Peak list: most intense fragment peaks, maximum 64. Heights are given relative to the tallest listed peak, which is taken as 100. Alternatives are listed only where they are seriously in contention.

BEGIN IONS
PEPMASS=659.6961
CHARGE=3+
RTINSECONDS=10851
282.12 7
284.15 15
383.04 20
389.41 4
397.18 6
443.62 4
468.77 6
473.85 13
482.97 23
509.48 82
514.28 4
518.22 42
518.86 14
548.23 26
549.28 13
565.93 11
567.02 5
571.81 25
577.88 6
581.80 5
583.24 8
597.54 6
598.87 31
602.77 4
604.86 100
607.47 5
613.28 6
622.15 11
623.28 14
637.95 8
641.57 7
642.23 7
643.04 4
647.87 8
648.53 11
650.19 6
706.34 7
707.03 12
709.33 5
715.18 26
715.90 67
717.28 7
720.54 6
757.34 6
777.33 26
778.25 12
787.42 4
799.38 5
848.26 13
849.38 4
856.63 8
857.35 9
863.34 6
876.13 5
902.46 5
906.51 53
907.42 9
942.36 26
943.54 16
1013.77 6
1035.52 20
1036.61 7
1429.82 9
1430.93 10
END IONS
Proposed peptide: [+229.1629]-FMVAGQTAPLAIPADVF
How sure: 90%
Formula: C90[13C]4H146N19[15N]O24S; Theoretical neutral mass: 1976.0644 Da; Intensity explained: 46%; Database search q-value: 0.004; Protein: Flavo-diiron protein FprA1 (PAPYR_9608, A0ABQ8UF57); Specificity: one end was not made by the enzyme; Order taken from the database: F1-V3, A4-Q6, P9-L10, A11-I12, P13-A14
Fragment matches:
509.48 b8-H2O++
715.90 b12++
906.51 b16++
518.22 b8++
548.23 y5
942.36 y9
482.97 b7++
1035.52 b8
943.54 y9 M+1
623.28 b10++
848.26 b15-H2O++
857.35 b15++
1429.82 b12
717.28 b5-H2O
706.34 b12-H2O++
1036.61 b8 M+1
863.34 b6
607.47 b3
799.38 b14++

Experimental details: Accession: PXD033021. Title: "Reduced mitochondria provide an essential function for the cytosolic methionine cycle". The sample analysed here came from Paratrimastix pyriformis. The digesting enzyme was trypsin. The peptide ions were fragmented by CID; the mass spectrometer was Orbitrap Fusion. Fragment tolerance: 0.5 m/z.